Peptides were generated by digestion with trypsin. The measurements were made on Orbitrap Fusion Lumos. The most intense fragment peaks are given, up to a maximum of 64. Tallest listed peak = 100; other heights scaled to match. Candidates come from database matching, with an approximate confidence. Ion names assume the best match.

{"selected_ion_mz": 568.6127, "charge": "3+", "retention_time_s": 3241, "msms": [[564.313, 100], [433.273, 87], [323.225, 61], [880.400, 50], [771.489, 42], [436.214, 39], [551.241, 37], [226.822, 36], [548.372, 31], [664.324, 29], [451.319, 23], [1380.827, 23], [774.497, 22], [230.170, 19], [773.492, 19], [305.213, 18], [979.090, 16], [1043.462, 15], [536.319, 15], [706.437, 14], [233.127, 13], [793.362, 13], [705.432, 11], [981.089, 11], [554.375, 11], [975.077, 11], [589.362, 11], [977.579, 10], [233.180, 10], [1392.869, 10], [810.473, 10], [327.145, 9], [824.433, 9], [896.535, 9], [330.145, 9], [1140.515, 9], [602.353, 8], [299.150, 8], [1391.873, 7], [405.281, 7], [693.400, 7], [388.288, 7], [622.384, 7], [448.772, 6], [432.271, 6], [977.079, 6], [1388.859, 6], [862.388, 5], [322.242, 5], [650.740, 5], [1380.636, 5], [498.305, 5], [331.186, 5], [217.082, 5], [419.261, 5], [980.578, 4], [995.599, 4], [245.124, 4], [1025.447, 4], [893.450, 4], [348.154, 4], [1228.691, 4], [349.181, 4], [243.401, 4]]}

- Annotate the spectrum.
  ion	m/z
y3+ +SSR	349.18
y4+ +S	436.21
y5+ +D	551.24
y6+ +L	664.32
y7+ +E	793.36
y8+ +S	880.40
y9+ +Y	1043.46
y10+ +P	1140.52
b1+ +(tmtpro)-Q	433.27
b2+ +M	564.31
b4+ +PY	824.43
y2-NH3+	245.12
y8-H2O+	862.39
y9-H2O+	1025.45
b5-H2O+	893.45
a1+	405.28
a2+	536.32
int(SE)	217.08
int(PYS-H2O)	330.15
int(PYS)	348.15
cleaved tag	305.21

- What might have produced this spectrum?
  (tmtpro)-QMPYSELDSSSR - secure